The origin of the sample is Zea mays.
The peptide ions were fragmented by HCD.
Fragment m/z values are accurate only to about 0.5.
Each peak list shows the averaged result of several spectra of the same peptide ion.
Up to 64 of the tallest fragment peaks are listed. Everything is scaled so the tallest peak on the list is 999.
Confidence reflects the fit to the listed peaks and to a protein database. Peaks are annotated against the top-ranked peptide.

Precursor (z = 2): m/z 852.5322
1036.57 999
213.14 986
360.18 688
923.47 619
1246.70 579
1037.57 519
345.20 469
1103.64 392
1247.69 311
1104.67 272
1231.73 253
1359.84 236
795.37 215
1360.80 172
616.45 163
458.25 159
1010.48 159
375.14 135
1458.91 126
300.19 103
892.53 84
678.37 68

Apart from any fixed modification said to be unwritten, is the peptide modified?
Negative.

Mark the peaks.
  213.14 b2
  345.20 y3
  360.18 b3
  458.25 y4
  616.45 y11^2
  795.37 b7
  892.53 y8-NH3
  923.47 b8
  1036.57 b9
  1037.57 b9 isotope
  1103.64 y10
  1104.67 y10 isotope
  1231.73 y11
  1246.70 b11
  1247.69 b11 isotope
  1359.84 b12
  1360.80 b12 isotope
  1458.91 b13

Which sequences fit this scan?
- VIFIQGHQIPLIVVK (confidence 99%)

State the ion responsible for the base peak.
The annotation at m/z 1036.57 is b9, which stands for the first 9 residues (VIFIQGHQI), charge 1+.

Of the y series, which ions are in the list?
y3, y4, y10 and y11.

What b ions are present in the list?
b2, b3, b7, b8, b9, b11, b12 and b13.